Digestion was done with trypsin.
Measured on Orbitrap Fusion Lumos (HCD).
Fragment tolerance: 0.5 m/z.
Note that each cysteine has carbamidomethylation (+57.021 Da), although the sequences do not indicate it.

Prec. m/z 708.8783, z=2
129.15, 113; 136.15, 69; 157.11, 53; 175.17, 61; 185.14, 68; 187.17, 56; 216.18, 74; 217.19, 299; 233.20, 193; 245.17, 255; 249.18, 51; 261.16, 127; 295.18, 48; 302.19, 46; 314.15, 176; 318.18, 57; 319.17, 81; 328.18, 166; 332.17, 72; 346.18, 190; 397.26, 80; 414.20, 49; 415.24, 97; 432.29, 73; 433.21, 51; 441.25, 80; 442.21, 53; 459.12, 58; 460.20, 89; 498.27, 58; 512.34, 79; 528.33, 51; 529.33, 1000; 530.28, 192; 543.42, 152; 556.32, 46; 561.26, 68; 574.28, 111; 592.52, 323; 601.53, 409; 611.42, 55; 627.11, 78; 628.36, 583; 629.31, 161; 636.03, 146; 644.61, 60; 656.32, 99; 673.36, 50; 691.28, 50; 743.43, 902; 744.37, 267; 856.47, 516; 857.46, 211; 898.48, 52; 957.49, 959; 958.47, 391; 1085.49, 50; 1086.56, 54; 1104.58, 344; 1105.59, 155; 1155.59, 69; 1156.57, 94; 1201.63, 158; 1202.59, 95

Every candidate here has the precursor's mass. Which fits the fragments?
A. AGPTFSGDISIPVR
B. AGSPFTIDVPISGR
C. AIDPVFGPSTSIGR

B, that is, AGSPFTIDVPISGR. Count the b and y ions that match: 6 for A, 17 for B and 5 for C.

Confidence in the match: 99%
Peak identities:
mz,ion
529.33,y(5)
957.49,y(9)
743.43,y(7)
628.36,y(6)
856.47,y(8)
601.53,y(11)^2
958.47,y(9) isotope
1104.58,y(10)
592.52,y(11)-18^2
744.37,y(7) isotope
857.46,y(8) isotope
530.28,y(5) isotope
629.31,y(6) isotope
1201.63,y(11)
1105.59,y(10) isotope
636.03,y(12)-18^2
129.15,b(2)
656.32,b(7)-18
415.24,y(4)-17
1202.59,y(11) isotope
460.20,b(5)
319.17,y(3)
512.34,y(5)-17
216.18,b(3)
561.26,b(6)
175.17,y(1)
611.42,y(6)-17
1086.56,y(10)-18
157.11,y(1)-18
673.36,y(13)^2
414.20,y(4)-18
295.18,b(4)-18
302.19,y(3)-17